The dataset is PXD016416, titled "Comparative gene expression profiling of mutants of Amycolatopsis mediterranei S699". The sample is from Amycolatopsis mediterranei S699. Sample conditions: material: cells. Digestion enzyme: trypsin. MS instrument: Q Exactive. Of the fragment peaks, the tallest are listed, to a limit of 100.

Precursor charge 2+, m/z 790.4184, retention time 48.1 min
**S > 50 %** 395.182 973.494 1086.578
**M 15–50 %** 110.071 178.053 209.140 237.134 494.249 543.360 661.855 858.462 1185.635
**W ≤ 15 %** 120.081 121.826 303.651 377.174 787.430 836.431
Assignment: AWHVIDAEDVVLGR
Certainty: near certain
Also possible: none found
Precursor error: +4.3 ppm
Source protein: Large ribosomal subunit protein uL13 (rplM, A0A9R0NRE3)
Protein positions: 14-27
Precursor neutral mass: 1578.822 Da
Assigned peaks:
- 543.36: y5
- 787.43: y7
- 858.46: y8
- 973.49: y9
- 1086.58: y10
- 1185.64: y11
- 661.86: y12++
- 395.18: b3
- 494.25: b4
- 377.17: b3-H2O
- 209.14: internal HV-CO
- 237.13: internal HV
- 110.07: imm. H